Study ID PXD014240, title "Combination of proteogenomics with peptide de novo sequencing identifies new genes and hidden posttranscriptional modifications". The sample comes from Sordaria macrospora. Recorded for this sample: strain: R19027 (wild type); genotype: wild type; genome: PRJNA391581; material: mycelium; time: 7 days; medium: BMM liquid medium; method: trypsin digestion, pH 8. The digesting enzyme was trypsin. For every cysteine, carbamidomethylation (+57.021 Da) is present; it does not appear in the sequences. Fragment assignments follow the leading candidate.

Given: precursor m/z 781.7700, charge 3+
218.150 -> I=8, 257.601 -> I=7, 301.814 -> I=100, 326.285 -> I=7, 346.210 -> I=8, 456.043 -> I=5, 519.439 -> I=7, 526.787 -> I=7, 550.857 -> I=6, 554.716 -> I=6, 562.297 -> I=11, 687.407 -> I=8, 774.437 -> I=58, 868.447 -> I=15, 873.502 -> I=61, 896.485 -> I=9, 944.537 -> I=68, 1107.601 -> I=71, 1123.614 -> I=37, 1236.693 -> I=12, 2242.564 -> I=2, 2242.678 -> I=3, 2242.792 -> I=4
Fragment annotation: 218.15 (y2 +AK) | 346.21 (y3 +Q) | 687.41 (y6 +DLL) | 774.44 (y7 +S) | 873.50 (y8 +V) | 944.54 (y9 +A) | 1107.60 (y10 +Y) | 868.45 (b9) | 526.79 (b11^2+ +IA) | 1123.61 (b12 +A) | 1236.69 (b13 +L)
Peptide matches:
1) GVSDNKGPIIAALYAVSDLLQAK (90%)
Molecular formula: C105H175N27O33; Calculated monoisotopic mass: 2342.2846 Da; Explained intensity: 68%; Bonds covered: 10 of 22; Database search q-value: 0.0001; Protein: Peptidase M20 dimerisation domain-containing protein (SMACR_03339, A0A8S8ZIS1); Taxon: Sordaria macrospora; Order not fixed by the main ion series: G1-I9, I10-A11, D18-L20, A22-K23